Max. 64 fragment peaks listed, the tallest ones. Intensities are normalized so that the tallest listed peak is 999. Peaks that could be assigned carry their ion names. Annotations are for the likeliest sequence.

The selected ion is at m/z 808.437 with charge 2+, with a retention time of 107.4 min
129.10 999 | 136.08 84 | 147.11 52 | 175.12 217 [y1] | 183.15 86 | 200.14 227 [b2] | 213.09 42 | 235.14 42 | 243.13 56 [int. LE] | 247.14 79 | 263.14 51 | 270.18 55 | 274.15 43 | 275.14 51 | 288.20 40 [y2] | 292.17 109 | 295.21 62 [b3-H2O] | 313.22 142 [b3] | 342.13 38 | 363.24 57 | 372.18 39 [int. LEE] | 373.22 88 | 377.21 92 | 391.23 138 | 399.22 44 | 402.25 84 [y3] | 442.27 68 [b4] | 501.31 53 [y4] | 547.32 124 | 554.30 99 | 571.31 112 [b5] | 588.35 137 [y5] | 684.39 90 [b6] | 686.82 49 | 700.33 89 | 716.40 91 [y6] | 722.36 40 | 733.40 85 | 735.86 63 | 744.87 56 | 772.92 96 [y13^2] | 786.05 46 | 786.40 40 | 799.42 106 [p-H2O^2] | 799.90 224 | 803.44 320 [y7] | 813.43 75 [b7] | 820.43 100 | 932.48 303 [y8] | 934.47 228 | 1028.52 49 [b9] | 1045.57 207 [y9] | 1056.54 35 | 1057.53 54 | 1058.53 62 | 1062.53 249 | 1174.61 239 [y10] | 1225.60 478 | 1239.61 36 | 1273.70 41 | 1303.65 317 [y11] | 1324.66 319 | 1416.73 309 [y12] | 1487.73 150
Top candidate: AKLEELESQSVNLR (0.99)
Modifications: none; Formula: C68H118N20O25; Bonds covered: 13 of 13; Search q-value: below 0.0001; Protein: Muscle-specific protein 300 kDa (Msp300, M9MRD1); Residues: 11667-11680; Protein's organism: Drosophila melanogaster; Precursor neutral mass: 1614.859 Da; Stretches of unproven order: none
Further peaks fit a co-eluting peptide: KYVYQNSWGITTR, charge 2, m/z 808.41; its peaks: b2 = 292.17; y3 = 377.21; b3 = 391.23; y5 = 547.32; b4 = 554.30; y6 = 733.40; y7 = 820.43; y8 = 934.47; y9 = 1062.53; y10 = 1225.60; y11 = 1324.66; y12 = 1487.73

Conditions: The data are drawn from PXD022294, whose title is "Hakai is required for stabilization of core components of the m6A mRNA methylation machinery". Organism: Drosophila melanogaster. Recorded for this sample: strain: S2R+; material: cells; genotype: control knockdown (lacZ dsRNA). Digestion protease: trypsin. Note that the data were acquired on Q Exactive Plus with HCD fragmentation.